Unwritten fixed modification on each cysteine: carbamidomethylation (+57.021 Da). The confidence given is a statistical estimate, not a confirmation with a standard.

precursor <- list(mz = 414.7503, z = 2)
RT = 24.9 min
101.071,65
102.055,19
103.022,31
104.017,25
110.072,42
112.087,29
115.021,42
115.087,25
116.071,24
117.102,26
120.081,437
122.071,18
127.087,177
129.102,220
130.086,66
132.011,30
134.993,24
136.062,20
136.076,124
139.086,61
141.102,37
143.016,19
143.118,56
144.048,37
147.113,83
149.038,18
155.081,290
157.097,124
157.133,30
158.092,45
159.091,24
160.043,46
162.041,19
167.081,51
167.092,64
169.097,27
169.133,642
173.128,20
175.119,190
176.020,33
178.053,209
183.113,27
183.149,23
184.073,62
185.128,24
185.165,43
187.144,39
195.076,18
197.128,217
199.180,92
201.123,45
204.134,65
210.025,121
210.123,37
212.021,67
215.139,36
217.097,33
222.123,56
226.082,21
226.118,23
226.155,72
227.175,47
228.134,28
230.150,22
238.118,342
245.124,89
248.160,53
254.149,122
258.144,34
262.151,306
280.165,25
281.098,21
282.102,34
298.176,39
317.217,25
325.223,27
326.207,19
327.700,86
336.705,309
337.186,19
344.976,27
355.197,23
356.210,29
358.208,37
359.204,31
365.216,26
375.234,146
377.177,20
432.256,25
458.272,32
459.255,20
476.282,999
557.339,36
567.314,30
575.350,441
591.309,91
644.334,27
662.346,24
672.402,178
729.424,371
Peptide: VGPVTISR
Certainty: almost certain
Molecular formula: C36H65N11O11 | Theoretical neutral mass: 827.4865 Da | Error: -0.5 ppm | Share of listed intensity explained: 62% | Bonds covered: 7 of 7 | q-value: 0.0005 | Precursor neutral mass: 827.486 Da | Order taken from the database: none
Peak identities: 476.282 y4, 169.133 internal PV-CO, 575.350 y5, 729.424 y7, 336.705 y6^2, 262.151 y2, 155.081 internal GP, 129.102 a2, 197.128 internal PV, 175.119 y1, 672.402 y6, 127.087 internal GP-CO, 375.234 y3, 157.097 b2, 254.149 b3, 245.124 y2-NH3, 327.700 y6-H2O^2, 226.155 a3, 139.086 b2-H2O, 201.123 internal VT, 158.092 y1-NH3, 187.144 internal TI-CO, 298.176 internal PVT, 358.208 y3-NH3, 557.339 y5-H2O, 215.139 internal TI, 458.272 y4-H2O, 356.210 y7-H2O^2, 112.087 imm(R-NH3), 183.113 internal VT-H2O, 365.216 y7^2, 280.165 internal PVT-H2O, 355.197 internal GPVT, 173.128 internal VT-CO, 459.255 y4-NH3

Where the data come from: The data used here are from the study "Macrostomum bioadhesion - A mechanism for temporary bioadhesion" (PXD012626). The sample was sourced from Macrostomum lignano. Sample details: strain: DV1; material: adhesive footprints. The digest was prepared with trypsin. Acquisition: HCD on Q Exactive.